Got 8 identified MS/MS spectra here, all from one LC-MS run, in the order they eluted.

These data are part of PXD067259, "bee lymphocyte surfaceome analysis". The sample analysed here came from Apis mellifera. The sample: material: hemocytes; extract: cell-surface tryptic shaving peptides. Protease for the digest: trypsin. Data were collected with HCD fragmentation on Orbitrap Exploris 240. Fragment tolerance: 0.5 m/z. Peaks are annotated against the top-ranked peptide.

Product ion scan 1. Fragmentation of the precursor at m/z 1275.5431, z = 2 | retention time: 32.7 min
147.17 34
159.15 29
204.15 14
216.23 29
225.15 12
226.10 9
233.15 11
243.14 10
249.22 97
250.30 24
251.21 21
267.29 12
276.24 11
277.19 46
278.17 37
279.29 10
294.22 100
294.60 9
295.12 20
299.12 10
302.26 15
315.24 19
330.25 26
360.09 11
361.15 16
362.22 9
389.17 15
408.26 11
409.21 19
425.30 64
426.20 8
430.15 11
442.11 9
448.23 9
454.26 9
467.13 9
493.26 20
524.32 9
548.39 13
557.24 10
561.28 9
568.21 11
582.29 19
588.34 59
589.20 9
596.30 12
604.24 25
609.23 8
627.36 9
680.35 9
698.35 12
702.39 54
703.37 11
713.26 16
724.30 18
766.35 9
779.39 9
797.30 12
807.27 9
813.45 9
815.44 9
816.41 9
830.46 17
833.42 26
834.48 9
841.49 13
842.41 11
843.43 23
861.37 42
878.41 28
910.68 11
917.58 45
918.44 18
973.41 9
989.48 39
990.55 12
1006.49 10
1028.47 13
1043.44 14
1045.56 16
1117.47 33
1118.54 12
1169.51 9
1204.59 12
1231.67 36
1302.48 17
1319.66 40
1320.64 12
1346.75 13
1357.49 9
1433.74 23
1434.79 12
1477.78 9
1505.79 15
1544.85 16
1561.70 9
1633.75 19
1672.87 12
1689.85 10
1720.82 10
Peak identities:
y1 +K: 147.17
y2 +F: 294.22
y3 +M: 425.30
y4 +Y: 588.34
y5 +N: 702.39
y6 +Q: 830.46
y7 +S: 917.58
y8 +Q: 1045.56
y9 +W: 1231.67
y10 +D: 1346.75
y11 +S: 1433.74
y12 +Q: 1561.70
y13 +Q: 1689.85
b2 +YI: 277.19
b3 +M: 408.26
b6 +DNS: 724.30
b7 +H: 861.37
b8 +Q: 989.48
b9 +Q: 1117.47
b10 +S: 1204.59
b11 +D: 1319.66
b12 +W: 1505.79
b13 +Q: 1633.75
b14 +S: 1720.82
y2-H2O: 276.24
y6-NH3: 813.45
y8-NH3: 1028.47
b7-H2O: 843.43
b11-NH3: 1302.48
a2: 249.22
a5: 609.23
a7: 833.42
imm(W): 159.15
y3 iso1: 426.20
y4 iso1: 589.20
y5 iso1: 703.37
y7 iso1: 918.44
b8 iso1: 990.55
b9 iso1: 1118.54
b11 iso1: 1320.64
y11 iso1: 1434.79
Rank 1: YIMDNSHQQSDWQSQNYMFK
Assignment confidence: 99%
Modified residues: none
Precursor mass error: -0.9 ppm
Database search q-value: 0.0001

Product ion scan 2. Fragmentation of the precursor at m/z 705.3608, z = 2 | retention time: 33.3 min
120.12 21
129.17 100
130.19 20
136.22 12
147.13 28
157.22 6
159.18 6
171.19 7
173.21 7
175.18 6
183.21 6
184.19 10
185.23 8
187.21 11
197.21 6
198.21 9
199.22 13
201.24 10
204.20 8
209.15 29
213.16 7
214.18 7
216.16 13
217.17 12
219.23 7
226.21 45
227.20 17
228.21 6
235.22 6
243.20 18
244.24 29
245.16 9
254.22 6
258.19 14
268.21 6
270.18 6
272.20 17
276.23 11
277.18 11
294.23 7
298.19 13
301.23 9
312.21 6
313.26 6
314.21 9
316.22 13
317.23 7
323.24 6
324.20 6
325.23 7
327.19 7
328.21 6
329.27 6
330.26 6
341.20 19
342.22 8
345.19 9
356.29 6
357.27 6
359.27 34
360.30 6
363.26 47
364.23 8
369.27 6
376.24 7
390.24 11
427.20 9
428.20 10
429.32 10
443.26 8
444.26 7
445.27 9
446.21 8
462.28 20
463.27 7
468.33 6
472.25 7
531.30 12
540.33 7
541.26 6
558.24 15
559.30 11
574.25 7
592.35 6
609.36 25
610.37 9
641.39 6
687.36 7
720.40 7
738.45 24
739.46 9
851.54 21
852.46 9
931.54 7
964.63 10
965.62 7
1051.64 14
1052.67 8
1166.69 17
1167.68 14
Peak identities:
y1 +K: 147.13
y2 +E: 276.23
y3 +S: 363.26
y4 +V: 462.28
y5 +F: 609.36
y6 +E: 738.45
y7 +I: 851.54
y8 +L: 964.63
y9 +S: 1051.64
y10 +D: 1166.69
b2 +DK: 244.24
b3 +D: 359.27
b5 +SL: 559.30
y1-H2O: 129.17
y2-H2O: 258.19
y4-NH3: 445.27
y5-NH3: 592.35
y6-H2O: 720.40
b2-H2O: 226.21
b3-H2O: 341.20
b4-H2O: 428.20
b4-NH3: 429.32
b8-NH3: 931.54
a2: 216.16
a5: 531.30
imm(F): 120.12
b3 iso1: 360.30
y3 iso1: 364.23
y4 iso1: 463.27
y5 iso1: 610.37
y6 iso1: 739.46
y7 iso1: 852.46
y8 iso1: 965.62
y9 iso1: 1052.67
y10 iso1: 1167.68
Rank 1: DKDSLIEFVSEK
Assignment confidence: 99%
Modified residues: none
Precursor mass error: -1.1 ppm
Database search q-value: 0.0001

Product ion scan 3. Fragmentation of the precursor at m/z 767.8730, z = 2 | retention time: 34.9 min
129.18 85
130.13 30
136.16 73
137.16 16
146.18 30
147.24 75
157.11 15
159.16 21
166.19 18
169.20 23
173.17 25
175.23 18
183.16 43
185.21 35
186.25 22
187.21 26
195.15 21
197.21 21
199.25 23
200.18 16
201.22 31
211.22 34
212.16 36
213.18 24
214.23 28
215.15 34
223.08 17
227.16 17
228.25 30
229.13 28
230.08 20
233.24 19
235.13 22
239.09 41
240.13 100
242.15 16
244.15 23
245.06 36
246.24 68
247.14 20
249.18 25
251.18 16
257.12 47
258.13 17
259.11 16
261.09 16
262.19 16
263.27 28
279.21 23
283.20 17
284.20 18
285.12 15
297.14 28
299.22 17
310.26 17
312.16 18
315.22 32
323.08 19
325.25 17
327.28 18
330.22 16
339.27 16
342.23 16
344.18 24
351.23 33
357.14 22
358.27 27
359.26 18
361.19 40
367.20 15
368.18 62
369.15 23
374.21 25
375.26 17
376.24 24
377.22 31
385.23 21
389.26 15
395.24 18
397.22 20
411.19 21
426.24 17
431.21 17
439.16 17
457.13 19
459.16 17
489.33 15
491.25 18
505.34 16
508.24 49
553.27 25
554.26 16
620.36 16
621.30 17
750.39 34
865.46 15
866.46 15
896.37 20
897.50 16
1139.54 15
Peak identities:
y1 +K: 147.24
y2 +V: 246.24
y3 +D: 361.19
y4 +F: 508.24
y5 +L: 621.30
y6 +E: 750.39
y7 +D: 865.46
b2 +QQ: 257.12
b3 +Q: 385.23
y1-H2O: 129.18
y3-NH3: 344.18
y4-NH3: 491.25
b2-H2O: 239.09
b2-NH3: 240.13
b3-H2O: 367.20
b3-NH3: 368.18
b4-NH3: 439.16
b5-H2O: 553.27
b8-H2O: 896.37
a3: 357.14
Rank 1: QQQADVDELFDVK
Assignment confidence: 99%
Modified residues: none
Precursor mass error: +0.2 ppm
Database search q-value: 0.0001

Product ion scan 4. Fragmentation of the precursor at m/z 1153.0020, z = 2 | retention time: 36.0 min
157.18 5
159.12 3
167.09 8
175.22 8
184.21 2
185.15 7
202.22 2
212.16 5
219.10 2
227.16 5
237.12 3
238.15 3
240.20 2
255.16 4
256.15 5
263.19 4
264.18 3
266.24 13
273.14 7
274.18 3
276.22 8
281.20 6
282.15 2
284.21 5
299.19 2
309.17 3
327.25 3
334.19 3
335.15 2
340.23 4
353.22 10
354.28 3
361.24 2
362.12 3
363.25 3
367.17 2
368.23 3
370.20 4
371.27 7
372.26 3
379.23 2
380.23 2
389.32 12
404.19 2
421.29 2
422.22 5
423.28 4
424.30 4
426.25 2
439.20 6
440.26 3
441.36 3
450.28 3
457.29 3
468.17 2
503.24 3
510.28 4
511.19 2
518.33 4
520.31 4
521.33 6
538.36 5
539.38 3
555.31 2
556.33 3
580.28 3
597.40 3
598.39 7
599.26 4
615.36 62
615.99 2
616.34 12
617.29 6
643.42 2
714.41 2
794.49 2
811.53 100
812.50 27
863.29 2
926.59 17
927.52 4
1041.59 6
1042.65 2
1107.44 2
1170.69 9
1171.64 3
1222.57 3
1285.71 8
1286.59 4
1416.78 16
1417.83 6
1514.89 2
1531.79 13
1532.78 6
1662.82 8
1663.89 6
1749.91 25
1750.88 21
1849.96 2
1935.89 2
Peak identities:
y1 +R: 175.22
y2 +T: 276.22
y3 +I: 389.32
y4 +E: 518.33
y5 +P: 615.36
y6 +V: 714.41
y7 +P: 811.53
y8 +D: 926.59
y9 +D: 1041.59
y10 +E: 1170.69
y11 +D: 1285.71
y12 +M: 1416.78
y13 +D: 1531.79
y14 +M: 1662.82
y15 +S: 1749.91
y17 +SV: 1935.89
b2 +AS: 159.12
b3 +N: 273.14
b4 +P: 370.20
b5 +S: 457.29
b6 +V: 556.33
b7 +S: 643.42
y1-H2O: 157.18
y3-H2O: 371.27
y5-H2O: 597.40
y5-NH3: 598.39
y7-NH3: 794.49
b3-H2O: 255.16
b3-NH3: 256.15
b4-NH3: 353.22
b5-H2O: 439.20
b6-H2O: 538.36
b4-NH3 iso1: 354.28
y5-NH3 iso1: 599.26
y7 iso1: 812.50
y8 iso1: 927.52
y9 iso1: 1042.65
y10 iso1: 1171.64
y11 iso1: 1286.59
y12 iso1: 1417.83
y13 iso1: 1532.78
y14 iso1: 1663.89
y15 iso1: 1750.88
Rank 1: ASNPSVSMDMDEDDPVPEITR
Assignment confidence: 99%
Modified residues: none
Precursor mass error: +0.4 ppm
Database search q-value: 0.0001

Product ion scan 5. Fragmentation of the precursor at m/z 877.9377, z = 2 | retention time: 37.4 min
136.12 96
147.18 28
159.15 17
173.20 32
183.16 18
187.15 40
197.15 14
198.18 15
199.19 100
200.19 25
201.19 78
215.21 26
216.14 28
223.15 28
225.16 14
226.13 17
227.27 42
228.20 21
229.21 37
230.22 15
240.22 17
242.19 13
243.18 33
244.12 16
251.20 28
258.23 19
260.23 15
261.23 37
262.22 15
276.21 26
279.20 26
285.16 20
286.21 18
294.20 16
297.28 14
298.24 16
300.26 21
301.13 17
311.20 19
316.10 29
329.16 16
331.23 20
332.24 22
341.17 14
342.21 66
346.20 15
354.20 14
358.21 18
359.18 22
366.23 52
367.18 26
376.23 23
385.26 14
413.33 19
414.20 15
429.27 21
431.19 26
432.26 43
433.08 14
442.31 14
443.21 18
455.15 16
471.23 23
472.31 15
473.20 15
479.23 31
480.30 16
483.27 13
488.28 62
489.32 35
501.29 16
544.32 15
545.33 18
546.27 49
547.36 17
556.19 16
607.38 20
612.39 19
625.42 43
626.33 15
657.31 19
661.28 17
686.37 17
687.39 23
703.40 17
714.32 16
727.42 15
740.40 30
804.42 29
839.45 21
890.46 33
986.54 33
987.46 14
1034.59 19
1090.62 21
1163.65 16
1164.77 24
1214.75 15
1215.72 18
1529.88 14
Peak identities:
y1 +K: 147.18
y2 +L: 260.23
y3 +A: 331.23
y4 +T: 432.26
y5 +I: 545.33
y8 +TGT: 804.42
y10 +DD: 1034.59
y11 +E: 1163.65
b2 +IS: 201.19
b4 +YD: 479.23
y2-H2O: 242.19
y2-NH3: 243.18
b2-H2O: 183.16
b3-H2O: 346.20
a2: 173.20
b6-H2O or y7: 703.40
imm(Y): 136.12
y4 iso1: 433.08
Rank 1: ISYDIEDDTGTITALK
Assignment confidence: 99%
Modified residues: none
Precursor mass error: -0.8 ppm
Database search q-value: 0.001

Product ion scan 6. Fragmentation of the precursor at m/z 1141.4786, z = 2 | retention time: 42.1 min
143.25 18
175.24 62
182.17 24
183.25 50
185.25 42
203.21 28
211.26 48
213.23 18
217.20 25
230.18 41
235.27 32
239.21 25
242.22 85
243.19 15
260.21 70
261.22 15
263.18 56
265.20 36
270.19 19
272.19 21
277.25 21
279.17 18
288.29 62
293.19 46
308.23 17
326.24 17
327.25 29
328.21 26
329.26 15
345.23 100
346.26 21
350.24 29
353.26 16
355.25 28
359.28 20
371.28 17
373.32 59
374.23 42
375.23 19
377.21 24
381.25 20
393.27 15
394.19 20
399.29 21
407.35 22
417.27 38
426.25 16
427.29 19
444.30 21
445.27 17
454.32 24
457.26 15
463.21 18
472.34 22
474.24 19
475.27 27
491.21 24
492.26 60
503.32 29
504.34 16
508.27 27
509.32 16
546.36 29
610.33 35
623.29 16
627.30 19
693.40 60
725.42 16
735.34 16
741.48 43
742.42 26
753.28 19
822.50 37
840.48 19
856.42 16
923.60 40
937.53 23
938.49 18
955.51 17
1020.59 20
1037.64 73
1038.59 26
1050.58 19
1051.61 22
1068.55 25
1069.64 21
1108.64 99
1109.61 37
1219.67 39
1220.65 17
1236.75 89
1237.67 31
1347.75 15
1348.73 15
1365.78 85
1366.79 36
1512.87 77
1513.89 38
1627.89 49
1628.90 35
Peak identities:
y1 +R: 175.24
y2 +L: 288.29
y3 +E: 417.27
y4 +E: 546.36
y5 +F: 693.40
y6 +E: 822.50
y7 +T: 923.60
y8 +N: 1037.64
y9 +A: 1108.64
y10 +Q: 1236.75
y11 +E: 1365.78
y12 +F: 1512.87
y13 +D: 1627.89
b2 +FD: 263.18
b3 +N: 377.21
b4 +D: 492.26
y8-NH3: 1020.59
y11-H2O: 1347.75
b3-H2O: 359.28
b4-H2O: 474.24
b4-NH3: 475.27
b6-NH3: 753.28
a2: 235.27
a5: 627.30
y8 iso1: 1038.59
y9 iso1: 1109.61
y10 iso1: 1237.67
y11 iso1: 1366.79
y12 iso1: 1513.89
y13 iso1: 1628.90
Rank 1: FDNDYDFEQANTEFEELR
Assignment confidence: 99%
Modified residues: none
Precursor mass error: -0.9 ppm
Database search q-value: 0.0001

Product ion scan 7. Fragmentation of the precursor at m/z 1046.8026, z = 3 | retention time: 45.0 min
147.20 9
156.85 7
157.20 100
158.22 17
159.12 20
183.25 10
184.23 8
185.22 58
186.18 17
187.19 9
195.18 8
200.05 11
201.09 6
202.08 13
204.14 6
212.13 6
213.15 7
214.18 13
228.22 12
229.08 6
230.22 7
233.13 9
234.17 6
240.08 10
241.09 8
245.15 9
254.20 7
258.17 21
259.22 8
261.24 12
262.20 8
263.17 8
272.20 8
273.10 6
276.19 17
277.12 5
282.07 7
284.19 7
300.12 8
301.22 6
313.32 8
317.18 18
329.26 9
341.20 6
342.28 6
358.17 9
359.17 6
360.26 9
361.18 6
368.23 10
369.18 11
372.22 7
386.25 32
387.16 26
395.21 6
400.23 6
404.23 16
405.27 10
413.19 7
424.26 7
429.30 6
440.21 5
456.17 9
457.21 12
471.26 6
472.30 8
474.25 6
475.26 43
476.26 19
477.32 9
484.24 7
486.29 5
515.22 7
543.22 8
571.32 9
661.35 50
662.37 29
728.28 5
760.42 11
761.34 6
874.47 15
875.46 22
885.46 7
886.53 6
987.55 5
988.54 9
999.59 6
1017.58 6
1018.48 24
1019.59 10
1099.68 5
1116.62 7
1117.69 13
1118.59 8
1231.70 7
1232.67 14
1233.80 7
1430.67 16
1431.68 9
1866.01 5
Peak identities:
y1 +K: 147.20
y2 +E: 276.19
y3 +Q: 404.23
y4 +A: 475.26
y5 +W: 661.35
y6 +V: 760.42
y7 +N: 874.47
y8 +L: 987.55
y9 +E: 1116.62
y10 +D: 1231.70
b2 +AL: 185.22
b3 +S: 272.20
b4 +N: 386.25
y2-H2O: 258.17
y4-H2O: 457.21
b3-H2O: 254.20
b4-H2O: 368.23
b4-NH3: 369.18
b5-NH3: 484.24
b7-NH3: 728.28
a2: 157.20
imm(W): 159.12
y6 iso1: 761.34
Rank 1: ALSNDEDETYHGSLNNFDELNVWAQEK
Assignment confidence: 99%
Modified residues: none
Precursor mass error: +0.3 ppm
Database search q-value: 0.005

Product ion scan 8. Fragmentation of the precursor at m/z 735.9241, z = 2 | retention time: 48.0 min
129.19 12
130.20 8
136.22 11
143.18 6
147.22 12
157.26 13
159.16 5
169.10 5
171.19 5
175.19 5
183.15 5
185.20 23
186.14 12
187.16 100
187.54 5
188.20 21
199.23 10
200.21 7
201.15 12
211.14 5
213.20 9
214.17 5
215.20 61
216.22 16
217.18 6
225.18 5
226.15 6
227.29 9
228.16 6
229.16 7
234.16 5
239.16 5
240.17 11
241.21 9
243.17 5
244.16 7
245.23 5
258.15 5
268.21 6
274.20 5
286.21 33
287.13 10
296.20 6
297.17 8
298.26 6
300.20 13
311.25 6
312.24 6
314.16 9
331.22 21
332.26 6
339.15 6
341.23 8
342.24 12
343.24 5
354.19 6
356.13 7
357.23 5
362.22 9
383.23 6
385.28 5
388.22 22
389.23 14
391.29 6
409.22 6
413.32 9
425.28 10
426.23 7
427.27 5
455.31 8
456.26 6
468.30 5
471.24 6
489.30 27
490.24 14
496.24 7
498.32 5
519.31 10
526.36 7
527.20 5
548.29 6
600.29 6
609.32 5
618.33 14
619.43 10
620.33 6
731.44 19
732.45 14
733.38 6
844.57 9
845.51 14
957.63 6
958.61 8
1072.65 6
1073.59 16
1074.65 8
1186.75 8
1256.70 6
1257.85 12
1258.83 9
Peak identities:
y1 +K: 147.22
y2 +S: 234.16
y3 +P: 331.22
y4 +G: 388.22
y5 +T: 489.30
y6 +E: 618.33
y7 +L: 731.44
y8 +I: 844.57
y9 +I: 957.63
y10 +D: 1072.65
y12 +AL: 1256.70
b2 +TL: 215.20
b3 +A: 286.21
y1-H2O: 129.19
y3-NH3: 314.16
y5-H2O: 471.24
y6-H2O: 600.29
b3-H2O: 268.21
b5-H2O: 496.24
b6-H2O: 609.32
a2: 187.16
a3: 258.15
Rank 1: TLALDIILETGPSK
Assignment confidence: 99%
Modified residues: none
Precursor mass error: -0.3 ppm
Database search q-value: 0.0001